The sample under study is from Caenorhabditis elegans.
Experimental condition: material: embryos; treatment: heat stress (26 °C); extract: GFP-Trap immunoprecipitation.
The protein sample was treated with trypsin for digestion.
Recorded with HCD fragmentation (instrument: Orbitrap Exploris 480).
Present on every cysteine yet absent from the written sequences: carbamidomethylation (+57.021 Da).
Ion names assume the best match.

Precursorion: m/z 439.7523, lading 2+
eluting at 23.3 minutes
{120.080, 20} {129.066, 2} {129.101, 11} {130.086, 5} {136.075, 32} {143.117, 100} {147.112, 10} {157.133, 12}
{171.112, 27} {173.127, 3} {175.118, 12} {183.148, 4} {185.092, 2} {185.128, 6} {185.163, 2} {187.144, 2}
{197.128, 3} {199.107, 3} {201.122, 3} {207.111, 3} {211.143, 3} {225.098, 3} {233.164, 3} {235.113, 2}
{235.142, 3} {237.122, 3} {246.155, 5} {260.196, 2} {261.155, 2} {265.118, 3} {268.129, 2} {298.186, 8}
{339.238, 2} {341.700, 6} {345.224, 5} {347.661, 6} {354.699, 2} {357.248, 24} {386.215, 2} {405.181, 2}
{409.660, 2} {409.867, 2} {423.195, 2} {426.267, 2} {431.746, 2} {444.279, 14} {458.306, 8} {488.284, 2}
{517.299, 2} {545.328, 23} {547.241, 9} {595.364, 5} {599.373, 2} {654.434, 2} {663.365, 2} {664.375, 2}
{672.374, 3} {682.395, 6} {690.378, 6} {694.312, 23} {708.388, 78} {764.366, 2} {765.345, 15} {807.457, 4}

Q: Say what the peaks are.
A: y1 +K 147.11; y2 +I 260.20; y3 +P 357.25; y4 +S 444.28; y5 +T 545.33; y6 +Y 708.39; y6 2+ 354.70; y7 +V 807.46; b2 +AV 171.11; y1-H2O 129.10; y1-NH3 130.09; y3-H2O 339.24; y4-H2O 426.27; y6-H2O 690.38; a2 143.12; PI-CO internal 183.15; SP internal 185.09; PI internal 211.14; YT-CO internal 237.12; YT internal 265.12; imm(Y) 136.08

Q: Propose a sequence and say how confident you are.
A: AVYTSPIK
Assignment confidence: high
Runners-up: -

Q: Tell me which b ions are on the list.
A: b2.